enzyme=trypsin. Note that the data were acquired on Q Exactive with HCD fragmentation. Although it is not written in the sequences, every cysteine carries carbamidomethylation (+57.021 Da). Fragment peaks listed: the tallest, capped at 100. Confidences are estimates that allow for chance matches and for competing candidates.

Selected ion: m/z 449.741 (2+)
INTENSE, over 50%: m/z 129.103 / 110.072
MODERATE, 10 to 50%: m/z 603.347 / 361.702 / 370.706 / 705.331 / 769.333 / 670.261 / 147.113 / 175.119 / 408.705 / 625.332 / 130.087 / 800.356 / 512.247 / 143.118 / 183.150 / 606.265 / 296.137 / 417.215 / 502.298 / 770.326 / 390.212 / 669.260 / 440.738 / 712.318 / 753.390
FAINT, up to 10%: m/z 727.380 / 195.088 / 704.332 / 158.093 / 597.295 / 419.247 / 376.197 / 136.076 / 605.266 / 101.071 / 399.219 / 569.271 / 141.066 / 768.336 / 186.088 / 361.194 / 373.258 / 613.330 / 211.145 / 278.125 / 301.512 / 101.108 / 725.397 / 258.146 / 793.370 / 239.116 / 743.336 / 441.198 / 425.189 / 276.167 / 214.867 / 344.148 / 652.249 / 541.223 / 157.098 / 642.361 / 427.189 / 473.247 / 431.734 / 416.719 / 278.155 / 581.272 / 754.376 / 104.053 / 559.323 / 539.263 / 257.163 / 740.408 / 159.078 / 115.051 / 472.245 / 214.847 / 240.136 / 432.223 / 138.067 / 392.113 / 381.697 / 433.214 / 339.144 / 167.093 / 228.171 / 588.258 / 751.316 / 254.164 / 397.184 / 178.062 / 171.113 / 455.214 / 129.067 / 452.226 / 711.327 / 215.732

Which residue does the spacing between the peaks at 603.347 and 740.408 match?
The spacing comes out at 137.061. That corresponds to histidine (H), residue mass 137.059.

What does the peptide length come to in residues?
8 residues.

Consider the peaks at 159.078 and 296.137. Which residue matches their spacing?
Gap 137.059: histidine (H), residue mass 137.059.

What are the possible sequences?
TGHTEVVR, confident, 99%

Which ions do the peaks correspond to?
110.072 -> imm(H), 141.066 -> b(2)-H2O, 158.093 -> y(1)-NH3, 159.078 -> b(2), 175.119 -> y(1), 257.163 -> y(2)-NH3, 278.125 -> b(3)-H2O, 296.137 -> b(3), 361.702 -> y(6)-H2O(2+), 370.706 -> y(6)(2+), 373.258 -> y(3), 390.212 -> y(7)-H2O(2+), 397.184 -> b(4), 399.219 -> y(7)(2+), 440.738 -> prec-H2O(2+), 502.298 -> y(4), 603.347 -> y(5), 740.408 -> y(6)

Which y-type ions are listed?
y1, y3, y4, y5, y6 and y7.

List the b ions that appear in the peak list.
b2, b3 and b4.

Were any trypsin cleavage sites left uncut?
The peptide contains none.